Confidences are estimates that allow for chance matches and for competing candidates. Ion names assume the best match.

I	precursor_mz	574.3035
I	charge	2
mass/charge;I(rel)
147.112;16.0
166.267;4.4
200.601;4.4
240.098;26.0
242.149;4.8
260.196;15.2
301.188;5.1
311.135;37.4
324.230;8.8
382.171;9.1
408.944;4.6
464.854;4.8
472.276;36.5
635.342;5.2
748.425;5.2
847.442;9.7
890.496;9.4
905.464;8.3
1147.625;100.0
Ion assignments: 147.112 [y1 +K]; 260.196 [y2 +I]; 472.276 [y4 +PD]; 635.342 [y5 +Y]; 748.425 [y6 +L]; 890.496 [y8 +AA]; 240.098 [b2-H2O]; 311.135 [b3-H2O]; 382.171 [b4-H2O]
Potential peptides:
1. EQAALYPDIK [99%]
Modified residues: none; Calculated mass: 1146.5921 Da; Precursor error: +0.3 ppm; Intensity explained: 51%; Bonds covered: 6 of 9; From protein: Probable isocitrate dehydrogenase [NAD] subunit alpha, mitochondrial (idha-1, Q93714); Order not shown by the fragments: E1-Q2, P7-D8

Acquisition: Sample origin: Caenorhabditis elegans. Experimental condition: material: whole worm lysate, RNA bait pulldown; time: gravid adult; medium: NGM plates with E. coli HB101. Enzyme used for proteolysis: trypsin. Run on Q Exactive. These are deconvoluted peaks, so an ion of higher charge, the precursor included, can appear at its 1+ m/z.